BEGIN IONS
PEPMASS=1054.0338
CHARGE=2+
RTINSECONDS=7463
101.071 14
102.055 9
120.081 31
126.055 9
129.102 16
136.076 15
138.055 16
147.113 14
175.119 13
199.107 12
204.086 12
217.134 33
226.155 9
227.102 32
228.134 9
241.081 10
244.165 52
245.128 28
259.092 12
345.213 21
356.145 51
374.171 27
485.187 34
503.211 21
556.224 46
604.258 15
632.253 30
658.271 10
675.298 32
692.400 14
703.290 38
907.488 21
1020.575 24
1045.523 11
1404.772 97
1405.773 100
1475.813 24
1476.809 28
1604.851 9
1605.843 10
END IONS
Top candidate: FPEEEAPSTVLSQSLFTPK
Posterior probability: 0.99
Competing matches: nothing close
Chemical formula: C96H147N21O32 | Mass error: +0.4 ppm | Explained intensity: 92% | Protein: Dolichyl-diphosphooligosaccharide--protein glycosyltransferase subunit 2 (Rpn2, Q9DBG6) | Organism: Mus musculus
Ions assigned:
101.071	Imm-Q
102.055	Imm-E
120.081	Imm-F
129.102	y1-18
147.113	y1
199.107	int. TP
217.134	a2
226.155	y2-18
227.102	int. PE
241.081	int. EE-18
244.165	y2
245.128	b2
259.092	int. EE
345.213	y3
356.145	int. PEE
374.171	b3
485.187	int. PEEE
503.211	b4
556.224	int. PEEEA
604.258	a5
632.253	b5
675.298	a6
692.400	y6
703.290	b6
907.488	y8
1020.575	y9
1045.523	p-17^2
1404.772	y13
1405.773	y13 iso1
1475.813	y14
1476.809	y14 iso1
1604.851	y15
1605.843	y15 iso1

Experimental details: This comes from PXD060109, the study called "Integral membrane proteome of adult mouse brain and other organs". The sample was sourced from Mus musculus. Sample details: genotype: wild type; material: bladder; extract: integral membrane fraction (carbonate-extracted); time: adult. The peptides come from proteins digested with trypsin.